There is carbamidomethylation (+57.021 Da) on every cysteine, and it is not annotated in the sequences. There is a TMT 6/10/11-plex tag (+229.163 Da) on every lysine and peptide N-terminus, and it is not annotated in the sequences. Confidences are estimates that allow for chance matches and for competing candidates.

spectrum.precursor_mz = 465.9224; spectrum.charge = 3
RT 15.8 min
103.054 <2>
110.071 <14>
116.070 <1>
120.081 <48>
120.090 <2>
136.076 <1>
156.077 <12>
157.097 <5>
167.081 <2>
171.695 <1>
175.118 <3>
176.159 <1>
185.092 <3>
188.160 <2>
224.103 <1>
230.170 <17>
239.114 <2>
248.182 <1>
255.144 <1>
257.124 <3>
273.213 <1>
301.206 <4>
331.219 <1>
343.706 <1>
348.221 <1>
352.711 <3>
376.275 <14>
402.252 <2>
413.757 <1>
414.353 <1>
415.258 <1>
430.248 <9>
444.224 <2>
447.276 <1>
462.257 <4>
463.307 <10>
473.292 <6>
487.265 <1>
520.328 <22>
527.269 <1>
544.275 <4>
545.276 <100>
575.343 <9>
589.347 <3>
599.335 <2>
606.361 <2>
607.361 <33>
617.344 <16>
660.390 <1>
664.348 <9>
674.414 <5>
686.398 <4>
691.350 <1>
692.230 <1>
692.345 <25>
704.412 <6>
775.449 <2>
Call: AEDFPSGSK - 99%
PTMs: only the fixed ones
Calculated mass: 1394.7447 Da
Precursor mass error: +0.5 ppm
Share of listed intensity explained: 74%
Protein: Fatty acid synthase (FASN, P12276)
Taxon: Gallus gallus
Neutral mass: 1394.745 Da
Residues whose order the peaks leave open: none
Explained peaks:
Imm-F: 120.081
PS-CO internal: 157.097
PS-H2O internal: 167.081
PS internal: 185.092
cleaved tag: 230.170
a1: 273.213
b1: 301.206
y5-H2O^2+: 343.706
y5^2+: 352.711
y1: 376.275
a2: 402.252
b2: 430.248
y2: 463.307
y3: 520.328
b3-H2O: 527.269
b3: 545.276
y4-H2O: 589.347
y4: 607.361
a4: 664.348
y5-H2O: 686.398
b4: 692.345
y5: 704.412

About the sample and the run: Sample source (organism): Gallus gallus. The sample: strain: specific-pathogen-free chicken; material: bursa of Fabricius; fraction: 5. The enzyme used for digestion was trypsin. Precursors were fragmented using HCD; instrument: Q Exactive Plus.